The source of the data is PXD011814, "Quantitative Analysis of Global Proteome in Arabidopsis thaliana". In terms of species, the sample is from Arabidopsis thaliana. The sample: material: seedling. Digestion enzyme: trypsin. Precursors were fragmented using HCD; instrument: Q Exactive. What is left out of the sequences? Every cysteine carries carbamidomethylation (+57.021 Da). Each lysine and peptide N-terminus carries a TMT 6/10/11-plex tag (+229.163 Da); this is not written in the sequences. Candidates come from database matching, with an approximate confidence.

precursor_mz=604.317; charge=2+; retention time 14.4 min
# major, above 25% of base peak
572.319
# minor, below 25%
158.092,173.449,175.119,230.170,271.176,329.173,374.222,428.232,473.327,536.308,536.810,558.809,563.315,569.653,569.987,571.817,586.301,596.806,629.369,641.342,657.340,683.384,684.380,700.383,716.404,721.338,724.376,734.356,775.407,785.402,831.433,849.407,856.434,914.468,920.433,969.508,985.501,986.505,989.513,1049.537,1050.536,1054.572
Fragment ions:
* 175.12 = y1 +R
* 629.37 = y6
* 716.40 = y7 +S
* 831.43 = y8 +D
* 721.34 = b5
* 920.43 = b7 +QA
* 158.09 = y1-NH3
* 271.18 = y2-NH3
* 428.23 = b2-CH4SO
* 586.30 = b4-CH4SO
* 657.34 = b5-CH4SO
* 785.40 = b6-CH4SO
* 856.43 = b7-CH4SO
* 572.32 = prec-CH4SO++
* 230.17 = tag ion
Suggested sequence: M(+15.99)DSAAQALR [probable]
Chemical formula: C46[13C]4H87N14[15N]O17S | Calculated monoisotopic mass: 1206.6230 Da | Bonds covered: 6 of 8 | Source protein: FAD synthase (F12E4_190, Q94EY8) | Residues: 477-485 | Organism: Arabidopsis thaliana | Order not shown by the fragments: Q6-A7